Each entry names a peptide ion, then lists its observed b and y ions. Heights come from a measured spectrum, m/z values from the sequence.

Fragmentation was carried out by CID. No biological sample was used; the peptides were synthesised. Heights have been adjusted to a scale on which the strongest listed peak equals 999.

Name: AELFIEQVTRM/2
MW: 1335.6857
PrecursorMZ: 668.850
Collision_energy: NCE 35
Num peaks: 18
306.16 133 y2+
314.17 44 b3+
407.21 155 y3+
461.24 44 b4+
506.28 67 y4+
568.81 67 y9++
574.32 89 b5+
594.32 999 b10++
634.33 67 y5+
703.37 44 b6+
763.38 200 y6+
831.42 67 b7+
876.46 133 y7+
930.49 178 b8+
1023.53 89 y8+
1031.54 178 b9+
1136.61 22 y9+
1187.64 89 b10+

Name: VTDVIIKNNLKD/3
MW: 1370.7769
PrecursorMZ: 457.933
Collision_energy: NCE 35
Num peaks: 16
201.12 70 b2+
316.15 30 b3+
366.21 20 y6++
375.22 10 y3+
385.24 20 b7++
415.22 30 b4+
422.75 30 y7++
442.27 50 b8++
479.29 110 y8++
528.30 10 b5+
528.82 90 y9++
555.83 20 b10++
586.34 999 y10++
603.31 10 y5+
636.86 430 y11++
731.40 50 y6+

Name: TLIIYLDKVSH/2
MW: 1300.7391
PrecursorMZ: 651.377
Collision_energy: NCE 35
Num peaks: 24
215.14 210 b2+
243.11 100 y2+
328.22 370 b3+
342.18 60 y3+
431.23 110 y7++
441.31 150 b4+
470.27 230 y4+
480.79 10 b8++
487.77 220 y8++
530.33 50 b9++
544.31 879 y9++
573.84 30 b10++
585.30 350 y5+
600.85 100 y10++
604.37 120 b5+
698.38 410 y6+
717.45 70 b6+
832.48 120 b7+
861.45 999 y7+
960.58 50 b8+
974.53 699 y8+
1059.64 290 b9+
1087.61 240 y9+
1146.68 360 b10+

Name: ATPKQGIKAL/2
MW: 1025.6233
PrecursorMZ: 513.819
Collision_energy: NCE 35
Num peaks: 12
173.09 40 b2+
203.14 30 y2+
331.23 60 y3+
412.75 20 b8++
427.78 999 y8++
448.27 150 b9++
478.30 30 y9++
501.34 40 y5+
629.40 30 y6+
696.40 60 b7+
824.50 50 b8+
854.55 140 y8+

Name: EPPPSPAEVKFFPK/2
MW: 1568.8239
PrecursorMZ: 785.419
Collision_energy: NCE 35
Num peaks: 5
244.17 50 y2+
663.84 50 b12++
672.37 350 y12++
720.90 999 y13++
1062.60 100 y9+

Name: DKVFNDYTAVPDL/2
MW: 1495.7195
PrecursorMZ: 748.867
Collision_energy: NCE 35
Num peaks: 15
247.13 10 y2+
344.18 559 y3+
443.25 60 y4+
490.27 10 b4+
604.31 10 b5+
615.33 20 y6+
625.81 20 b11++
683.32 30 b12++
691.35 10 y12++
719.34 10 b6+
882.40 20 b7+
983.45 20 b8+
1054.48 80 b9+
1153.55 999 b10+
1154.54 579 y10+

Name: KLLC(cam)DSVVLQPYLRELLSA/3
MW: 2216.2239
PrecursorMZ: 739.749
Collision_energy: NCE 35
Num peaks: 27
242.19 10 b2+
290.17 30 y3+
458.25 20 b8++
515.30 90 b4+
531.30 90 y9++
532.30 90 y5+
578.82 80 b10++
595.33 30 y10++
627.35 10 b11++
651.87 20 y11++
688.40 40 y6+
701.41 10 y12++
708.88 20 b12++
765.42 20 b13++
801.48 10 y7+
816.43 40 b7+
843.47 40 b14++
908.00 110 b15++
915.50 130 b8+
964.55 639 y8+
1021.08 999 b17++
1028.58 40 b9+
1045.07 40 y18++
1061.60 210 y9+
1064.60 20 b18++
1156.64 80 b10+
1189.66 10 y10+